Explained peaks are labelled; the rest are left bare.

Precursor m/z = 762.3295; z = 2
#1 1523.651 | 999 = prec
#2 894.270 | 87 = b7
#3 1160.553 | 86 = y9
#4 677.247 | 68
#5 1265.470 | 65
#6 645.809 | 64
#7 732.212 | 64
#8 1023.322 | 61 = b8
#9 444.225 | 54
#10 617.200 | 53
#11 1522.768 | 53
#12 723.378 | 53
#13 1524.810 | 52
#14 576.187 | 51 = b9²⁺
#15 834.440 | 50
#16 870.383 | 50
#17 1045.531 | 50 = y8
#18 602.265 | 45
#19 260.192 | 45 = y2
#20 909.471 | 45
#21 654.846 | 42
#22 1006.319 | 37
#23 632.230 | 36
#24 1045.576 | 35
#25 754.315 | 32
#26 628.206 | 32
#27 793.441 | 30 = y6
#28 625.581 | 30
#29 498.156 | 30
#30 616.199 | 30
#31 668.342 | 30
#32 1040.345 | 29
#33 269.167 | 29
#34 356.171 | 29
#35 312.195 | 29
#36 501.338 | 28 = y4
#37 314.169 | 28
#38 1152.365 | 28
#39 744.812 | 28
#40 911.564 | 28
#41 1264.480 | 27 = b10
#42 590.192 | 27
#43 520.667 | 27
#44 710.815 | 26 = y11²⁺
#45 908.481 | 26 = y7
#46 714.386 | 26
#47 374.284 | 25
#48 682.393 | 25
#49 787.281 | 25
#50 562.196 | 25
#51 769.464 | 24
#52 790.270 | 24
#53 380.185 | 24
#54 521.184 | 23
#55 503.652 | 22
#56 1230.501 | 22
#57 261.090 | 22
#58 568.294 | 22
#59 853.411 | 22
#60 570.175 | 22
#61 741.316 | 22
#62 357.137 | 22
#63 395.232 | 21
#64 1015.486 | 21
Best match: CMEDHDYEQLLK (prob. 0.99)
Molecular formula: C64H98N16O23S2
Mass error: +0.8 ppm
Explained intensity: 46%
Backbone bonds with an ion: 9 of 11
From protein: L-amino-acid oxidase (Il4i1, O09046)
Location: 35-46
Neutral mass: 1522.644 Da

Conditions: Sample: Mus musculus. The peptides result from digestion with trypsin. MS/MS acquired on timsTOF Pro. Where isotope peaks gave a fragment's charge, it was converted to its singly charged m/z.